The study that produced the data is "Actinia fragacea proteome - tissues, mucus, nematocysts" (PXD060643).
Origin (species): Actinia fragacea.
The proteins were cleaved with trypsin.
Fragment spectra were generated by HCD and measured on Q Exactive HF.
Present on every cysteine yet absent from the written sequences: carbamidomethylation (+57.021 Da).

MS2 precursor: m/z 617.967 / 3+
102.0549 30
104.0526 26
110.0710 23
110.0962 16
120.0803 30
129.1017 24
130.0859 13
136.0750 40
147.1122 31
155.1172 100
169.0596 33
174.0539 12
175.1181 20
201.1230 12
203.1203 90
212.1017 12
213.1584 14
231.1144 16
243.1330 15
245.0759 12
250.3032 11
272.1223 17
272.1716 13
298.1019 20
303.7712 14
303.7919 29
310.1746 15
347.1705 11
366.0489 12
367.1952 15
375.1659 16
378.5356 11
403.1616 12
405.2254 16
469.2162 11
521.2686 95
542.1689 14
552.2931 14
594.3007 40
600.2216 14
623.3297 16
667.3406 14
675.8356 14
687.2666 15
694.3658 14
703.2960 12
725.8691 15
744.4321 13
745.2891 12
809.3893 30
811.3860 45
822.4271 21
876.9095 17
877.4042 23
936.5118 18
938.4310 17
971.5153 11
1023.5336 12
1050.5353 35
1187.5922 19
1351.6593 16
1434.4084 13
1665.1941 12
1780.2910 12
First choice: VMGDVYHDLSTLPGGYK
Reliability: 99%
Calculated mass: 1850.8873 Da
Explained intensity: 48%
Backbone bonds with an ion: 11 of 16
Observed mass: 1850.879 Da
Order not fixed by the main ion series: G3-D4, D8-L9, S10-L12, P13-G14
Assigned peaks: 104.0526 [M immonium], 110.0710 [H immonium], 129.1017 [y1-H2O], 130.0859 [y1-NH3], 136.0750 [Y immonium], 147.1122 [y1], 201.1230 [internal LS], 203.1203 [a2], 212.1017 [internal PGG], 231.1144 [b2], 272.1223 [internal GDV], 310.1746 [y2], 367.1952 [y3], 375.1659 [a4], 403.1616 [b4], 521.2686 [y5], 594.3007 [y11++], 675.8356 [y12++], 811.3860 [y15++], 822.4271 [y8], 876.9095 [y16++], 877.4042 [y16++ 13C], 1050.5353 [y10], 1187.5922 [y11]